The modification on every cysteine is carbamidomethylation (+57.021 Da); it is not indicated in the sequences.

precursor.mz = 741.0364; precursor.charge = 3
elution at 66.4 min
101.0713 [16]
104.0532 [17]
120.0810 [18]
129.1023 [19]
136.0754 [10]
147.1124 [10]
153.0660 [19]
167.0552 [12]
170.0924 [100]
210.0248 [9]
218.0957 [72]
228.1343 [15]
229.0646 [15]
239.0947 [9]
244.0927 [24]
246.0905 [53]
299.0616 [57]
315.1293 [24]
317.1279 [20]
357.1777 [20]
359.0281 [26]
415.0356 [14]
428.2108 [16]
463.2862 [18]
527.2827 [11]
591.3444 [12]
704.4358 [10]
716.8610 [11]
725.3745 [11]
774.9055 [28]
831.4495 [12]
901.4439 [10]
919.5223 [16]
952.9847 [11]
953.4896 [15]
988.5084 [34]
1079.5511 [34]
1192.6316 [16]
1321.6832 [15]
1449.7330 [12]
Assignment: NMADQIVQEICSQIQSTKK (high, 99%)
Formula: C91H157N27O33S2
Theoretical neutral mass: 2220.0879 Da
Precursor error: -0.2 ppm
Explained intensity: 66%
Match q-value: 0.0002
Protein's organism: Felis catus
Order taken from the database: N1-M2, D4-Q5, S12-Q13, S16-K18
What each peak is:
101.0713 [16] Q immonium
104.0532 [17] M immonium
120.0810 [18] ?
129.1023 [19] y1-H2O
136.0754 [10] ?
147.1124 [10] y1
153.0660 [19] ?
167.0552 [12] ?
170.0924 [100] ?
210.0248 [9] ?
218.0957 [72] a2
228.1343 [15] int(VQ)
229.0646 [15] b2-NH3
239.0947 [9] ?
244.0927 [24] int(DQ)
246.0905 [53] b2
299.0616 [57] ?
315.1293 [24] int(ADQ)
317.1279 [20] b3
357.1777 [20] int(DQI)
359.0281 [26] ?
415.0356 [14] ?
428.2108 [16] int(ADQI)
463.2862 [18] y4
527.2827 [11] ?
591.3444 [12] y5
704.4358 [10] y6
716.8610 [11] y12-NH3^2
725.3745 [11] y12^2
774.9055 [28] y13^2
831.4495 [12] y14^2
901.4439 [10] ?
919.5223 [16] y8
952.9847 [11] y16^2
953.4896 [15] y16^2 isotope
988.5084 [34] y17^2
1079.5511 [34] y9
1192.6316 [16] y10
1321.6832 [15] y11
1449.7330 [12] y12

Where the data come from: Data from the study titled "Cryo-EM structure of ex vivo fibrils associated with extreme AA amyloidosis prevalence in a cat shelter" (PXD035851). Source species: Felis catus. AA amyloid fibrils were extracted post-mortem from the kidney of a domestic short hair cat that died of renal failure in a shelter with high AA amyloidosis prevalence. The fibril extract was analysed by cryo-EM for structure and by LC-MS/MS to identify the fibril protein (serum amyloid A). There is a single proteomics run and no comparison groups. Conditions of this sample: strain: domestic short hair; material: kidney; health: AA amyloidosis with renal failure; setting: animal shelter. Digested with trypsin. The peptide ions were fragmented by HCD; the mass spectrometer was Q Exactive.